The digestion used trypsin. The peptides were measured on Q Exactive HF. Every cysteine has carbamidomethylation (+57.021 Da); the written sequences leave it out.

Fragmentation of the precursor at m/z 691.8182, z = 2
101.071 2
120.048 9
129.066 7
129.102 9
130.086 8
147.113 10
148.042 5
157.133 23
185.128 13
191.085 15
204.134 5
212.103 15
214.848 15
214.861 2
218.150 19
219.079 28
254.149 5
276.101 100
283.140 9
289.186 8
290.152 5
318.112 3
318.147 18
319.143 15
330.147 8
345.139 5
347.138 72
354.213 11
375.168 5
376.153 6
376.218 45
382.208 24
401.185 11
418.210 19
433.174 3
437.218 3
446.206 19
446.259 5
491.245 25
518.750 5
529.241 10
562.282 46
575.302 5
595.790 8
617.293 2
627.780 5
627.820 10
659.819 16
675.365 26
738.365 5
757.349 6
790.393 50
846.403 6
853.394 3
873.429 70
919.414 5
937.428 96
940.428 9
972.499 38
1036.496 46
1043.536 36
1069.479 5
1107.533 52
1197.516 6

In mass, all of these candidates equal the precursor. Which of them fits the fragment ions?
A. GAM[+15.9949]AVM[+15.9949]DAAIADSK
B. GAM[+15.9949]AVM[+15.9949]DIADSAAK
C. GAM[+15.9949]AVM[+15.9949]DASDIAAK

The answer is GAM[+15.9949]AVM[+15.9949]DIADSAAK, option B. The b and y ions that match come to 12 for A, 16 for B and 14 for C.

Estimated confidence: very strong, 99%
Annotation: 276.10 b3, 937.43 y9, 347.14 b4, 873.43 y9-CH4SO, 1107.53 y11, 790.39 y8, 562.28 y6, 1036.50 y10, 376.22 y4, 972.50 y10-CH4SO, 1043.54 y11-CH4SO, 219.08 AM[+15.9949] internal, 675.37 y7, 491.25 y5, 382.21 b5-CH4SO, 157.13 IA-CO internal, 218.15 y2, 446.21 b5, 418.21 a5, 318.15 M[+15.9949]AV internal, 659.82 prec-CH4SO^2+, 212.10 b3-CH4SO, 191.09 AM[+15.9949]-CO internal, 319.14 a4, 185.13 IA internal, 147.11 y1, 529.24 b6-CH4SO, 129.10 y1-H2O, 283.14 b4-CH4SO, 289.19 y3, 130.09 y1-NH3, 129.07 b2, 757.35 b8-CH4SO, 376.15 M[+15.9949]DI internal, 345.14 ADSA internal, 919.41 y9-H2O, 518.75 y10^2+, 433.17 AVM[+15.9949]D internal, 101.07 a2